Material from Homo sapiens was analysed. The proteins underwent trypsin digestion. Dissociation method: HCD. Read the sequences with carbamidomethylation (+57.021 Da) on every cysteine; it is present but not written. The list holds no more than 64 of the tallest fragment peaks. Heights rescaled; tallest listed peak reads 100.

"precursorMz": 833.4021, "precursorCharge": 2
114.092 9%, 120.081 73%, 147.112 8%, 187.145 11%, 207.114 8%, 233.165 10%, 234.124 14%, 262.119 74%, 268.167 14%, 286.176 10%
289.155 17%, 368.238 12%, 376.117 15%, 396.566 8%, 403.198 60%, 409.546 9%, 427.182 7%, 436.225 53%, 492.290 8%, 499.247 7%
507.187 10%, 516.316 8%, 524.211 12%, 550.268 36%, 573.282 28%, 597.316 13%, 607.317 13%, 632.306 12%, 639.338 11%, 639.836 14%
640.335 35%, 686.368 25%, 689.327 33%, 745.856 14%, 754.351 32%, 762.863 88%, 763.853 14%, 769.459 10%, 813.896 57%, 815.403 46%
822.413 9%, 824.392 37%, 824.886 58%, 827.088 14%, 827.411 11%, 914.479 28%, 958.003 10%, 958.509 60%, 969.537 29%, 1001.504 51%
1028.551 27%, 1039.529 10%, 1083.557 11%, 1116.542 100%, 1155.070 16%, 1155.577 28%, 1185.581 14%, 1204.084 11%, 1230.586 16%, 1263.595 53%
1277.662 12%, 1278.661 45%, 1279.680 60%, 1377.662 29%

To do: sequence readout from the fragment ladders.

Neutral mass 1664.790 Da (precursor m/z 833.4021, 2+).

y-ion ladder, read starting at the C-terminus, from H2O plus a proton (19.018):
y1 147.112: +128.094 = K
y(n) 436.225: +289.113 = unidentified residues
y(n) 573.282: +137.057 = H
y(n) 686.368: +113.086 = L/I
y(n) 815.403: +129.035 = E
y(n) 914.479: +99.076 = V
y(n) 1001.504: +87.025 = S
y(n) 1116.542: +115.038 = D
y(n) 1263.595: +147.053 = F
Last y ion to whole peptide (MH+): 402.20 = unidentified residues

Take a proton (1.007) as the start and read the b series from the N-terminus:
b(n) 289.155: +288.148 = unidentified residues
b(n) 403.198: +114.043 = N
b(n) 550.268: +147.070 = F
b(n) 1230.586: +680.318 = unidentified residues

These singly charged ions give only part of the sequence: <gap 288.148>NFDSVELH<gap 289.113>K. Mass does not tell L from I, so L stands for either.

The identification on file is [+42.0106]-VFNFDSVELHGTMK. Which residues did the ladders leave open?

The gap of 288.148 is [+42.0106]-VF, calculated 288.147.
The gap of 289.113 is GTM, calculated 289.110.
The peptide's calculated mass is 1664.787 Da.

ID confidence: very high, 99%
Fragment assignments:
y1 147.112
y4 436.225
y5 573.282
y6 686.368
y7 815.403
y8 914.479
y9 1001.504
y10 1116.542
y11 1263.595
y11++ 632.306
y12 1377.662
y12++ 689.327
y13++ 762.863
b2 289.155
b3 403.198
b4 550.268
b10 1230.586
y13-NH3++ 754.351
a1 114.092
precursor-H2O++ 824.392
precursor-NH3++ 824.886
internal FN-CO 234.124
internal FN 262.119
internal FNFD 524.211
imm F 120.081